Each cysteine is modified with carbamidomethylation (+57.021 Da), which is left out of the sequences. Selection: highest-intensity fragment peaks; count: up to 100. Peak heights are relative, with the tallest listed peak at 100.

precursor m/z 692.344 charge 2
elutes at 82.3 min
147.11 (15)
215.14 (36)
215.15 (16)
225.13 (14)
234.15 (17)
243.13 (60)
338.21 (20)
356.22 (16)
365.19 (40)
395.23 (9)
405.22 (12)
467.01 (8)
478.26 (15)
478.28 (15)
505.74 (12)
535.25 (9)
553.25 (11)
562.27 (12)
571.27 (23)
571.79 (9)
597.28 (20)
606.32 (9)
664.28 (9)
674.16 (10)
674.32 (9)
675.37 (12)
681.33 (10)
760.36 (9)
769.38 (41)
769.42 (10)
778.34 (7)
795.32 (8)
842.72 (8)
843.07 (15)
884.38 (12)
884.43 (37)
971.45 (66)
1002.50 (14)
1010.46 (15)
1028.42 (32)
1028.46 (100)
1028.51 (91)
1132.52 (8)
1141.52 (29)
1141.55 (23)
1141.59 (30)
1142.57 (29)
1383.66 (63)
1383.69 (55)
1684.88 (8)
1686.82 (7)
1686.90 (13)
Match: ELLGSDYQLMSK
ID confidence: 99%
PTMs: none
Molecular formula: C60H98N14O21S
Explained intensity: 52%
From protein: cAMP-dependent protein kinase type II regulatory subunit (D915_001055, A0A4E0RMW0)
Measured neutral mass: 1382.673 Da
Residues whose order the peaks leave open: E1-L2
Fragment matches: y1 (147.11); a2 (215.14); b2-H2O (225.13); y2 (234.15); b2 (243.13); b3-H2O (338.21); b3 (356.22); y3 (365.19); b4-H2O (395.23); y4 (478.28); y9-H2O 2+ (505.74); y10-H2O 2+ (562.27); y10 2+ (571.27); b6-H2O (597.28); y5 (606.32); b7-H2O (760.36); y6 (769.38); y7 (884.43); y8 (971.45); y9-H2O (1010.46); y9 (1028.46); b10-H2O (1132.52); y10 (1141.55)

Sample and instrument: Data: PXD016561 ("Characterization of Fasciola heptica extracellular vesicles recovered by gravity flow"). Species of origin: Fasciola hepatica. Conditions of this sample: material: extracellular vesicles from excretory-secretory products; time: adult stage, 5 h culture; extract: gravity flow dialysis isolation. Protease: trypsin.